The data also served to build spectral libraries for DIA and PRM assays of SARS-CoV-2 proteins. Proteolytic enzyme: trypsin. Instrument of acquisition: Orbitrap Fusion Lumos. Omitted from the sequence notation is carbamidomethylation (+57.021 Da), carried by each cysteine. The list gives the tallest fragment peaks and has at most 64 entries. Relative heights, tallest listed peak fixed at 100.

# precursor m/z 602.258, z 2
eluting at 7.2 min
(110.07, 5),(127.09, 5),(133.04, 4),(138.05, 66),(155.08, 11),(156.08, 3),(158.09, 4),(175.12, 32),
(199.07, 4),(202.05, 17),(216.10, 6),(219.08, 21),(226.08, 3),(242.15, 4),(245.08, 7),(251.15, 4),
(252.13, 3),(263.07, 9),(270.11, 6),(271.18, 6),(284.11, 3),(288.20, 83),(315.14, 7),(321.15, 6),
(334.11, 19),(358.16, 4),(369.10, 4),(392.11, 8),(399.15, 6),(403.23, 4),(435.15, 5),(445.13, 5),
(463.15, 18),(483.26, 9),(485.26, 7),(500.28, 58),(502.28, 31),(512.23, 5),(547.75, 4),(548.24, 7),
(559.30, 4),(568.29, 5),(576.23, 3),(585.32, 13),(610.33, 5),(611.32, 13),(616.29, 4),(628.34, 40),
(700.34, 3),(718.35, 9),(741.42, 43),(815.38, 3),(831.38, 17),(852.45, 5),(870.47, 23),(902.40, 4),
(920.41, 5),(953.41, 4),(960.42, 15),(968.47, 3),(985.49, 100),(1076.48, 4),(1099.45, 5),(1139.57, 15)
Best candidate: NEESQMFYR
Estimated confidence: 0.90
Other candidates: none close
Mods: none
Chemical formula: C51H74N14O18S
Monoisotopic mass: 1202.5026 Da
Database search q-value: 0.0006
Order not fixed by the main ion series: N1-E2, S4-Q5, F7-Y8
Labelled peaks:
mz,ion
175.12,y1
831.38,y6
960.42,y7
485.26,y3
321.15,y2-17
216.10,a2
158.09,y1-17
616.29,y4
226.08,b2-18